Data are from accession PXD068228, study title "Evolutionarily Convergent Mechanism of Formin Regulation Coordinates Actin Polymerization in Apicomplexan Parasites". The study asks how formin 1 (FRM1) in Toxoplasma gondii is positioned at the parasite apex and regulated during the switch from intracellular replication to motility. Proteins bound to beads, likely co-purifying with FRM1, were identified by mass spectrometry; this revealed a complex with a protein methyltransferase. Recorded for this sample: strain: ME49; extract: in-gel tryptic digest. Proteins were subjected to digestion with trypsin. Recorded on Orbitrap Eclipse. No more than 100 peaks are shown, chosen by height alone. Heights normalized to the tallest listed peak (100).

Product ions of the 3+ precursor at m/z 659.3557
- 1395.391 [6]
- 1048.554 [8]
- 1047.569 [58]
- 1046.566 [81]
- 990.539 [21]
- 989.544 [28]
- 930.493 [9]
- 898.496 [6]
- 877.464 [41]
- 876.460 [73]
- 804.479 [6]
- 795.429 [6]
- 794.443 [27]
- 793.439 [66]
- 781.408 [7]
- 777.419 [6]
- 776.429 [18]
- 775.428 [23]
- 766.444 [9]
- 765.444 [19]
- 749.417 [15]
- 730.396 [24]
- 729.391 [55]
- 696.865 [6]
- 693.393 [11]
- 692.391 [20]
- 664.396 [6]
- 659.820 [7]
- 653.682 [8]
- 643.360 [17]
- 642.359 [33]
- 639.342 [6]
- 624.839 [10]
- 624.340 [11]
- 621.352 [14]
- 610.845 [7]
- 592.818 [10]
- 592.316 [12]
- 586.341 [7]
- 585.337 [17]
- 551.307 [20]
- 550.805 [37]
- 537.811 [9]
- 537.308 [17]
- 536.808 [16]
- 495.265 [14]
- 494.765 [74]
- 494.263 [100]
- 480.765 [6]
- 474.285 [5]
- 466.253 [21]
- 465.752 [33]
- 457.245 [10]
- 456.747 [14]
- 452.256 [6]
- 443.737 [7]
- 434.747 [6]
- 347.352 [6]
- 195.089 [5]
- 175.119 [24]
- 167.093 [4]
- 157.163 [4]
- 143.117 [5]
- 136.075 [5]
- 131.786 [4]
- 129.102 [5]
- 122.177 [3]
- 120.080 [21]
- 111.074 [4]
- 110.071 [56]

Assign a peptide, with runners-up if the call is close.
RVFAFATHGLFSGPAIER, probability 99%

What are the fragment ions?
175.12 y1, 585.34 y5, 642.36 y6, 729.39 y7, 876.46 y8, 989.54 y9, 1046.57 y10, 592.32 y11 2+, 474.29 b4, 621.35 b5, 692.39 b6, 793.44 b7, 930.49 b8, 465.75 b8 2+, 494.26 b9 2+, 550.81 b10 2+, 624.34 b11 2+, 120.08 b2-NH3 2+, 775.43 b7-H2O, 456.75 b8-H2O 2+, 664.40 a6, 765.44 a7, 653.68 precursor-NH3 3+, 167.09 int. HG-CO, 195.09 int. HG, 110.07 imm(H), 111.07 imm(H) iso1, 457.25 b8-H2O 2+ iso1, 466.25 b8 2+ iso1, 494.77 b9 2+ iso1, 495.27 b9 2+ iso2, 551.31 b10 2+ iso1, 586.34 y5 iso1, 592.82 y11 2+ iso1, 624.84 b11 2+ iso1, 643.36 y6 iso1, 693.39 b6 iso1, 730.40 y7 iso1, 766.44 a7 iso1, 776.43 b7-H2O iso1, 794.44 b7 iso1, 877.46 y8 iso1, 990.54 y9 iso1, 1047.57 y10 iso1